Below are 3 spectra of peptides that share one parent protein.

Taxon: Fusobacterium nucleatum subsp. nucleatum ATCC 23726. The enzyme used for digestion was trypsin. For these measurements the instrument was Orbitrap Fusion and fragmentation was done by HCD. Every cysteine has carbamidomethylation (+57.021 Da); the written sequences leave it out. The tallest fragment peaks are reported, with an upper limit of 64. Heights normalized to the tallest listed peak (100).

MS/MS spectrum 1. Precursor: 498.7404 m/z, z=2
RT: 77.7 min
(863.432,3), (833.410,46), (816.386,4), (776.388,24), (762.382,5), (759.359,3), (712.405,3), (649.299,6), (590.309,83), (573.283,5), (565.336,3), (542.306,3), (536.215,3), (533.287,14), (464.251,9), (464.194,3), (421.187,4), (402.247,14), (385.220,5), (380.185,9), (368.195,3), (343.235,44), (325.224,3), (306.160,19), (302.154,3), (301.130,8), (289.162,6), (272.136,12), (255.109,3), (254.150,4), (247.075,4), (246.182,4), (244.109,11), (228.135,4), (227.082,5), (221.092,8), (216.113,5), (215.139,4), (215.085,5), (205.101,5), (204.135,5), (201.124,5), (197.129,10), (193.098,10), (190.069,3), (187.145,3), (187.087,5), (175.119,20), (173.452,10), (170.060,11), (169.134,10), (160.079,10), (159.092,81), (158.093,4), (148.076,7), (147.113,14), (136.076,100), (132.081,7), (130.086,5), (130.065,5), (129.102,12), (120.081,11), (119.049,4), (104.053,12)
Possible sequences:
* YGWGMLNR (99%)
Assigned peaks: 136.08 is imm. Y, 590.31 is y(5), 159.09 is imm. W, 833.41 is y(7), 776.39 is y(6), 175.12 is y(1), 533.29 is y(4), 402.25 is y(3), 104.05 is imm. M, 272.14 is y(2)-17, 244.11 is GW internal, 193.10 is a(2), 380.19 is y(6)-17^2, 221.09 is b(2), 301.13 is GWG internal, 289.16 is y(2), 573.28 is y(5)-17, 385.22 is y(3)-17, 216.11 is GW-28 internal, 228.14 is LN internal, 158.09 is y(1)-17, 816.39 is y(7)-17, 464.19 is b(4), 302.15 is GML internal, 759.36 is y(6)-17
Likely also present: MTLLDDMR/2 at m/z 497.74, with 306.16 is y(2), 421.19 is y(3), 536.22 is y(4), 649.30 is y(5), 762.38 is y(6), 863.43 is y(7)

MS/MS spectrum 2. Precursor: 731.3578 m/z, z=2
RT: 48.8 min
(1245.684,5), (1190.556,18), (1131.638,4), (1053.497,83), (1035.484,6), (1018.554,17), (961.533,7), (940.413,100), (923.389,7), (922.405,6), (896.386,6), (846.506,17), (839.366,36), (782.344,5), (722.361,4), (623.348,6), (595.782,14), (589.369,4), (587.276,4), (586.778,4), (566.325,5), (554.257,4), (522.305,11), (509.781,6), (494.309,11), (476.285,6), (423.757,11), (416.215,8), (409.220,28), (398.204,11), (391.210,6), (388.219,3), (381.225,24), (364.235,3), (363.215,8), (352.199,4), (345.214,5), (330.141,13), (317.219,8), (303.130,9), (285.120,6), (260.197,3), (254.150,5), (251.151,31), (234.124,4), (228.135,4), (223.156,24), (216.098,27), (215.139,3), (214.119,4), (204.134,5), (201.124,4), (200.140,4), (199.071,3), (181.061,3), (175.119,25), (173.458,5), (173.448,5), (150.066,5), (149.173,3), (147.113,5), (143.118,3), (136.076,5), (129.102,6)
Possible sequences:
* GTLHLTGNNSYER (99%)
Assigned peaks: 940.41 is y(8), 1053.50 is y(9), 839.37 is y(7), 251.15 is LH internal, 409.22 is b(4), 175.12 is y(1), 381.23 is a(4), 223.16 is LH-28 internal, 1190.56 is y(10), 595.78 is y(10)^2, 522.31 is b(5), 494.31 is a(5), 923.39 is y(8)-17, 1035.48 is y(9)-18, 391.21 is b(4)-18, 623.35 is b(6), 922.41 is y(8)-18, 254.15 is b(3)-18, 136.08 is imm. Y, 782.34 is y(6), 587.28 is y(10)-18^2 iso1, 554.26 is y(4), 586.78 is y(10)-18^2, 352.20 is TLH internal, 215.14 is TL internal, 364.24 is LHL internal

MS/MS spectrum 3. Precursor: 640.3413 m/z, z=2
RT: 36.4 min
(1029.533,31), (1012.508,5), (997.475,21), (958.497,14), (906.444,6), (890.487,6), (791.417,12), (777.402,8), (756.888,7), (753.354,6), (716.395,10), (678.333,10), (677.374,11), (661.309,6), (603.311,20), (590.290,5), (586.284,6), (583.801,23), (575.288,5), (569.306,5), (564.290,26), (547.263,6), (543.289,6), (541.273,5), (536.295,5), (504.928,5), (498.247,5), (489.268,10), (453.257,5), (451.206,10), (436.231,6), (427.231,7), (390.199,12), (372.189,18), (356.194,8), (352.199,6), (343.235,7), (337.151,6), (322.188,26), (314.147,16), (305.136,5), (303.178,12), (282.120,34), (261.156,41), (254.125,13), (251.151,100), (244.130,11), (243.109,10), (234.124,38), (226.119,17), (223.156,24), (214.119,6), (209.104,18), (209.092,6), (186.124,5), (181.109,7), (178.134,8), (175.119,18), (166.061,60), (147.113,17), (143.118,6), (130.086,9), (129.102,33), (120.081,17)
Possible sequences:
* IHANQINVENK (99%)
Assigned peaks: 251.15 is b(2), 261.16 is y(2), 129.10 is y(1)-18, 1029.53 is y(9), 322.19 is b(3), 564.29 is b(5), 223.16 is a(2), 583.80 is y(10)^2, 603.31 is y(5), 372.19 is y(3)-18, 209.10 is HA internal, 147.11 is y(1), 314.15 is ANQ internal, 958.50 is y(8), 390.20 is y(3), 791.42 is b(7), 677.37 is b(6), 244.13 is y(2)-17, 489.27 is y(4), 243.11 is NQ internal, 451.21 is HANQ internal, 716.40 is y(6), 130.09 is y(1)-17, 356.19 is NQI internal, 427.23 is ANQI internal, 181.11 is HA-28 internal, 586.28 is y(5)-17, 547.26 is b(5)-17, 214.12 is NV internal, 436.23 is b(4), 890.49 is b(8), 186.12 is NV-28 internal, 575.29 is y(10)-17^2, 536.30 is a(5), 1012.51 is y(9)-17

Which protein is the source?
Peptidase S8/S53 domain-containing protein (HMPREF0397_0100, D5RA65).

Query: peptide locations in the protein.
YGWGMLNR (418-425), GTLHLTGNNSYER (480-492), IHANQINVENK (506-516).

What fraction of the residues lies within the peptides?
32 of 637 residues; coverage 5%.